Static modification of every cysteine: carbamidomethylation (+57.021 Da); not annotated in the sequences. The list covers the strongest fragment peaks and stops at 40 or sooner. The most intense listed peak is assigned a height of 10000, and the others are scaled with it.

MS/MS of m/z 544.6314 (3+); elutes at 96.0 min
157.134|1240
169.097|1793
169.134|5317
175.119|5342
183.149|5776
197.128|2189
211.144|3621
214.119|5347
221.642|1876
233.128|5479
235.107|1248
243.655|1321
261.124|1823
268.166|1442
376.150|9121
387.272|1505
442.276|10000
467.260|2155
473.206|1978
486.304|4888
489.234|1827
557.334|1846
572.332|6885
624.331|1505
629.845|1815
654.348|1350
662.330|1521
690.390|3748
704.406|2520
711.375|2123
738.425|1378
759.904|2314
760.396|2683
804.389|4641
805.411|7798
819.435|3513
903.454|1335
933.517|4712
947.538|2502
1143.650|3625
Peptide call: LPYDPIKDFTPVAR
ID confidence: likely
Competing matches: LPYDPVKDFAPITR - unlikely
Assigned peaks, taking the likeliest candidate:
int. PV-CO 169.134
y(1) 175.119
a(2) 183.149
int. PV 197.128
b(2) 211.144
y(4)^2 221.642
int. PY-CO 233.128
int. PY 261.124
int. PVA 268.166
int. PYD 376.150
y(4) 442.276
y(8)^2 467.260
int. PYDP 473.206
b(4) 489.234
y(10)^2 572.332
y(11)^2 629.845
y(6) 690.390
y(12)^2 711.375
y(13)^2 759.904
y(7) 805.411
y(8) 933.517
y(10) 1143.650

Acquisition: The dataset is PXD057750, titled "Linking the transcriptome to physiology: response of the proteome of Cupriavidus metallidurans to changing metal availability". The sample analysed here came from Cupriavidus metallidurans CH34. Proteins were proteolysed with trypsin. Instrument: Orbitrap Exploris 480; fragmentation: HCD.